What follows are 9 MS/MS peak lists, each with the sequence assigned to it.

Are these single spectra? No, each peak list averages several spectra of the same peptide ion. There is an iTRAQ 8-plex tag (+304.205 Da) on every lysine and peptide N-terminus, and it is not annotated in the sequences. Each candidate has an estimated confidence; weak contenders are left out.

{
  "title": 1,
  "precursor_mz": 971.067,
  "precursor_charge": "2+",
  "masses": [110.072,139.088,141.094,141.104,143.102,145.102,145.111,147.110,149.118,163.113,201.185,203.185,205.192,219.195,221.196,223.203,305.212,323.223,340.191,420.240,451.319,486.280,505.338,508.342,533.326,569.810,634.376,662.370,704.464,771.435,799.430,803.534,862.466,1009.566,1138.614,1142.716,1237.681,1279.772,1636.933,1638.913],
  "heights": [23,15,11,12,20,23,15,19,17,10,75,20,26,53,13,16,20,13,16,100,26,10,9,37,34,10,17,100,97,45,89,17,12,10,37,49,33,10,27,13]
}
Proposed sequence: DLEHPIEVPVGK - 0.99
Calculated mass: 1940.1192 Da
Intensity explained: 64%
Bonds covered: 9 of 11
Identified fragments: 110.072 (imm H); 305.212 (intact tag); 340.191 (int(PIE)); 420.240 (b1); 451.319 (y1); 508.342 (y2); 533.326 (b2); 569.810 (b7++); 634.376 (a3); 662.370 (b3); 704.464 (y4); 771.435 (a4); 799.430 (b4); 803.534 (y5); 1009.566 (b6); 1138.614 (b7); 1142.716 (y8); 1237.681 (b8); 1279.772 (y9)

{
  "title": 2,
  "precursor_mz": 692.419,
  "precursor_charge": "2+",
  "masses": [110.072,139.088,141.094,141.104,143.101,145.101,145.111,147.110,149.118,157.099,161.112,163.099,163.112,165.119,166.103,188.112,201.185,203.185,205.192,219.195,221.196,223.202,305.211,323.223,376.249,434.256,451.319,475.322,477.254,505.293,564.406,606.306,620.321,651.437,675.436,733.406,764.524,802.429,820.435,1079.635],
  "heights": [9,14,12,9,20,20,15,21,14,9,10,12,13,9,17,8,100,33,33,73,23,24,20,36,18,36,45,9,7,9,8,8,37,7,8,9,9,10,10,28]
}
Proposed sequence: EADLSLK - 0.99
Calculated mass: 1382.8231 Da
Intensity explained: 25%
Bonds covered: 6 of 6
Identified fragments: 305.211 (intact tag); 434.256 (b1); 451.319 (y1); 505.293 (b2); 564.406 (y2); 620.321 (b3); 651.437 (y3); 733.406 (b4); 764.524 (y4); 802.429 (b5-H2O); 820.435 (b5)

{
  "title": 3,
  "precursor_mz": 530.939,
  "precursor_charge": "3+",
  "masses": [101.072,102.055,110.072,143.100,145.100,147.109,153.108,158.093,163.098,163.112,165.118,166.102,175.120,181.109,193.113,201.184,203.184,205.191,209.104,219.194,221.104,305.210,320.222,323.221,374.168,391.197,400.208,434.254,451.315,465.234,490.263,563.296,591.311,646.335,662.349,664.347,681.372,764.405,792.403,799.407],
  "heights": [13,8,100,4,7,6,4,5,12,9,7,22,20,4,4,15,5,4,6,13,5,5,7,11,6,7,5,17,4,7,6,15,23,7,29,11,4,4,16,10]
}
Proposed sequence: EETQHATVSER - 0.99
Calculated mass: 1589.7952 Da
Intensity explained: 69%
Bonds covered: 9 of 10
Identified fragments: 101.072 (imm Q); 102.055 (imm E); 110.072 (imm H); 158.093 (y1-NH3); 175.120 (y1); 181.109 (int(HA-CO)); 209.104 (int(HA)); 305.210 (intact tag); 374.168 (y3-NH3); 391.197 (y3); 400.208 (y7++); 434.254 (b1); 465.234 (b5++); 490.263 (y4); 563.296 (b2); 591.311 (y5); 646.335 (b3-H2O); 662.349 (y6); 664.347 (b3); 764.405 (a4); 792.403 (b4); 799.407 (y7)

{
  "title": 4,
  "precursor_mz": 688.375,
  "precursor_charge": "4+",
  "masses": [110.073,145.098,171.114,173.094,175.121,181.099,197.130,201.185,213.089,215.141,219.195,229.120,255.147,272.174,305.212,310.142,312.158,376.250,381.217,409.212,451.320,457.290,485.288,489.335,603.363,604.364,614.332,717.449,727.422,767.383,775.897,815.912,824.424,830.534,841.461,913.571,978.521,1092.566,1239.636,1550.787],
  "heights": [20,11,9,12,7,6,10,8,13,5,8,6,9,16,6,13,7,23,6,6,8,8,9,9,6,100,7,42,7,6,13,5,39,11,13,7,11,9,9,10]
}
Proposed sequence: ALDILTATPPDVFNHNLENVPR - 0.99
Calculated mass: 2749.4706 Da
Intensity explained: 89%
Bonds covered: 16 of 21
Identified fragments: 110.073 (imm H); 145.098 (int(TA-CO)); 173.094 (int(TA)); 175.121 (y1); 197.130 (int(VP)); 213.089 (int(PD)); 215.141 (int(LT)); 229.120 (int(LD)); 255.147 (y2-NH3); 272.174 (y2); 305.212 (intact tag); 310.142 (int(PPD)); 312.158 (int(PDV)); 376.250 (b1); 409.212 (int(PPDV)); 485.288 (y4); 489.335 (b2); 604.364 (b3); 614.332 (y5); 717.449 (b4); 727.422 (y6); 767.383 (y13-NH3++); 775.897 (y13++); 815.912 (y14-NH3++); 824.424 (y14++); 830.534 (b5); 841.461 (y7); 913.571 (b6-H2O); 978.521 (y8); 1092.566 (y9); 1239.636 (y10); 1550.787 (y13)

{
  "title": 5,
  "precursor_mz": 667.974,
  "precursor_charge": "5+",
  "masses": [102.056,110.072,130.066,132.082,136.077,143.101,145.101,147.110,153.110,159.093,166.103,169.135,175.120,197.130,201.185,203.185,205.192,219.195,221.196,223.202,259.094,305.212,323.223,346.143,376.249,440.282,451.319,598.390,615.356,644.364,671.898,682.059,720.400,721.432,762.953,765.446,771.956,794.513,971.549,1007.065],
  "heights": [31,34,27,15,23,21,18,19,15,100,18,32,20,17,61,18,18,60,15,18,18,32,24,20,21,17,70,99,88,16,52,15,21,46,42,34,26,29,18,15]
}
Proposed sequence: FKETDLVTIGNDAWATGNPVFK - 0.90
Calculated mass: 3334.8330 Da
Intensity explained: 54%
Bonds covered: 9 of 21
Identified fragments: 102.056 (imm E); 159.093 (imm W); 169.135 (int(PV-CO)); 197.130 (int(PV)); 305.212 (intact tag); 451.319 (y1); 598.390 (y2); 615.356 (b5++); 671.898 (b6++); 721.432 (b7++); 762.953 (b8-H2O++); 771.956 (b8++); 794.513 (y4); 971.549 (b12++); 1007.065 (b13++)

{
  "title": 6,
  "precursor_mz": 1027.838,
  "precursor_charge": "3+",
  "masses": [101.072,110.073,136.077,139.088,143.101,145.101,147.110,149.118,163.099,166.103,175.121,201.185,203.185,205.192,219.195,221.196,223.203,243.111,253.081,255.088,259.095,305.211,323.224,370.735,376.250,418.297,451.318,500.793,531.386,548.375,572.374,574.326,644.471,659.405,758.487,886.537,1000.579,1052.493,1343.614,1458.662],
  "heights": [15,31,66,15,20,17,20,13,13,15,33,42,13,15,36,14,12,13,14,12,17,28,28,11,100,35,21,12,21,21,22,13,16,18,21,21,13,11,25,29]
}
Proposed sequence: APVSVQNFVDYVN(deam)SGFYNNTTFHR - 0.90
Calculated mass: 3080.4935 Da
Intensity explained: 49%
Bonds covered: 10 of 23
Identified fragments: 101.072 (imm Q); 110.073 (imm H); 136.077 (imm Y); 175.121 (y1); 243.111 (int(QN)); 305.211 (intact tag); 376.250 (b1); 572.374 (b3); 659.405 (b4); 758.487 (b5); 886.537 (b6); 1000.579 (b7); 1052.493 (y8); 1343.614 (y11); 1458.662 (y12)

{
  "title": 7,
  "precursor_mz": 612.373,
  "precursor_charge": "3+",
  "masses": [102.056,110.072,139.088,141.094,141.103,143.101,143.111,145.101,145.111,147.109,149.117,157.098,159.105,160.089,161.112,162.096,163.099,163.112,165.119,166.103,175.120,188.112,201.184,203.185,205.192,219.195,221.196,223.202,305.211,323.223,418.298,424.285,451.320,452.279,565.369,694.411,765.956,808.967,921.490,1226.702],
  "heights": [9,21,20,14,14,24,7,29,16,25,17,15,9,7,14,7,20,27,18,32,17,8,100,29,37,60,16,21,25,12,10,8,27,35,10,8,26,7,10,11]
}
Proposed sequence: FIEEEKK - 0.90
Calculated mass: 1834.0968 Da
Intensity explained: 15%
Bonds covered: 4 of 6
Identified fragments: 102.056 (imm E); 305.211 (intact tag); 424.285 (a1); 451.320 (y1); 452.279 (b1); 565.369 (b2); 694.411 (b3)

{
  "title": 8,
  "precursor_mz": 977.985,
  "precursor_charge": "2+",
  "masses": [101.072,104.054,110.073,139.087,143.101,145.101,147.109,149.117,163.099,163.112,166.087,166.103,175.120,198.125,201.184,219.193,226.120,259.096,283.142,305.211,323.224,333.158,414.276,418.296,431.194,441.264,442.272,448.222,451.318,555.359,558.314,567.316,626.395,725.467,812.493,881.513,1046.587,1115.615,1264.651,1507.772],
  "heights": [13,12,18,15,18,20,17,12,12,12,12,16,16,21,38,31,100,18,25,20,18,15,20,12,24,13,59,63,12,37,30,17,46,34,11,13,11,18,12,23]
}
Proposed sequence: HLAVSSFSMENPQGF - 0.99
Calculated mass: 1953.9562 Da
Intensity explained: 70%
Bonds covered: 10 of 14
Identified fragments: 101.072 (imm Q); 104.054 (imm M); 110.073 (imm H); 166.087 (y1); 198.125 (int(PQ-CO)); 226.120 (int(PQ)); 283.142 (int(PQG)); 305.211 (intact tag); 333.158 (y3-H2O); 414.276 (a1); 431.194 (y4-NH3); 442.272 (b1); 448.222 (y4); 555.359 (b2); 558.314 (b8-H2O++); 567.316 (b8++); 626.395 (b3); 725.467 (b4); 812.493 (b5); 881.513 (b6-H2O); 1046.587 (b7); 1115.615 (b8-H2O); 1264.651 (b9); 1507.772 (b11)

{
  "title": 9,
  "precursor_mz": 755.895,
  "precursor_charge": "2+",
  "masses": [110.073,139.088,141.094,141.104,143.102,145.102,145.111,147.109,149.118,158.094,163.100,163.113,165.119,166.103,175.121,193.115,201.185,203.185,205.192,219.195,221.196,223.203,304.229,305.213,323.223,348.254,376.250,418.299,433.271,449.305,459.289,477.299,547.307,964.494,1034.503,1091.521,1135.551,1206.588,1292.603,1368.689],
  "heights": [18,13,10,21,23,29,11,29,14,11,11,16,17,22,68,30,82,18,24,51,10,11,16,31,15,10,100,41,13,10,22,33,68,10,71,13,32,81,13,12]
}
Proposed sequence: ATPSSTDQMLR - 0.90
Calculated mass: 1509.7764 Da
Intensity explained: 40%
Bonds covered: 4 of 10
Identified fragments: 158.094 (y1-NH3); 175.121 (y1); 305.213 (intact tag); 376.250 (b1); 449.305 (a2); 459.289 (b2-H2O); 477.299 (b2); 547.307 (y4); 964.494 (b7); 1034.503 (y9); 1135.551 (y10)

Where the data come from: Organism(s): Escherichia coli. Fragmentation was done with HCD.